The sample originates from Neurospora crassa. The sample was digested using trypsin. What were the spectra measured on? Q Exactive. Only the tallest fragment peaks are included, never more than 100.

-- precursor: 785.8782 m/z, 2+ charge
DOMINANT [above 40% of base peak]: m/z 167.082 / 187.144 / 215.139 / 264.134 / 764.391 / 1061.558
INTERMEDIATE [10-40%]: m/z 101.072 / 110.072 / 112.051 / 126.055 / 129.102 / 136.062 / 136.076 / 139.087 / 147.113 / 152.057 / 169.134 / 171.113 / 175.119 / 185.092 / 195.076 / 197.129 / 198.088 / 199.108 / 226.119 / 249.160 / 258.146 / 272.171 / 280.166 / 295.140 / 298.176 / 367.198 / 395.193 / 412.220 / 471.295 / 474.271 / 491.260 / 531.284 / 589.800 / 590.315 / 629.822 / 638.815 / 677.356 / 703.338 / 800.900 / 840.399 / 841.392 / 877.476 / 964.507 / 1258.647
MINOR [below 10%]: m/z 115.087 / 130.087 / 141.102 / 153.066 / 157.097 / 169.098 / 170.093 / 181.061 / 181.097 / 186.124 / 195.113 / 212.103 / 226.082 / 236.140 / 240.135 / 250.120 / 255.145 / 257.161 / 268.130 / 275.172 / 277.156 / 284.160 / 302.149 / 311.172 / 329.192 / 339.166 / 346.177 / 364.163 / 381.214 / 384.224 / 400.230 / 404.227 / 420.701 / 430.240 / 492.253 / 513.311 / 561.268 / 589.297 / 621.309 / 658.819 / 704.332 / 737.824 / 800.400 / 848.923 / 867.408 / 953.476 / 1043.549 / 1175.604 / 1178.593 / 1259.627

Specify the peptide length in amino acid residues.
14 residues.

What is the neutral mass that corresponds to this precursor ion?
In daltons, 1569.742, from (m/z − 1.00728) × 2.

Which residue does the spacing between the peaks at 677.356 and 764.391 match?
For a gap of 87.035, the match is serine (S), with residue mass 87.032.

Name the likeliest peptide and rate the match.
- TLT(+79.97)NPSISSVSTQR | very high

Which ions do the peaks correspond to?
- 175.119: y1
- 404.227: y3
- 491.260: y4
- 677.356: y6
- 764.391: y7
- 877.476: y8
- 964.507: y9
- 1061.558: y10
- 531.284: y10^2+
- 1175.604: y11
- 215.139: b2
- 430.240: y8-H2O^2+
- 1043.549: y10-H2O
- 1258.647: y12-H3PO4
- 629.822: y12-H3PO4^2+
- 197.129: b2-H2O
- 298.176: b3-H3PO4
- 412.220: b4-H3PO4
- 187.144: a2
- 101.072: immonium Q

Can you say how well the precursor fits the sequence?
The deviation from the calculated m/z of 785.8773 is +1.2 ppm.

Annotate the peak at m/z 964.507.
At m/z 964.507: y9, corresponding to the last 9 residues (SISSVSTQR), charge 1+.